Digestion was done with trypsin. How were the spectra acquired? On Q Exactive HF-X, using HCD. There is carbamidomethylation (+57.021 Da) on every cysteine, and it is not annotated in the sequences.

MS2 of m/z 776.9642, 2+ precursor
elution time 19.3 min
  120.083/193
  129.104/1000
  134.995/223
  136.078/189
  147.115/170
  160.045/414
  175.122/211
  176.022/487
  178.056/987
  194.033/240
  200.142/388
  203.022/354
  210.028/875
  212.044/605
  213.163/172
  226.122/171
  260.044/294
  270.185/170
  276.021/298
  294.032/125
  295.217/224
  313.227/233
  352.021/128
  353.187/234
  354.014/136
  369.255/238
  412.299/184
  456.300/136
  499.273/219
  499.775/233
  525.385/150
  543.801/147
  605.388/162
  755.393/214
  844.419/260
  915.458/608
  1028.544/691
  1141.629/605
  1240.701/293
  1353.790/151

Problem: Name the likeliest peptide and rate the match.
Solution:
1. AKLVILANNCPALR 90%

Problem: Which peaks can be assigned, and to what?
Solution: 175.122 [y1], 200.142 [b2], 295.217 [b3-H2O], 313.227 [b3], 412.299 [b4], 456.300 [y4], 525.385 [b5], 844.419 [y7], 915.458 [y8], 1028.544 [y9], 1141.629 [y10], 1240.701 [y11], 1353.790 [y12]

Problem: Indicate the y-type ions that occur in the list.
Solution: y1, y4, y7, y8, y9, y10, y11 and y12.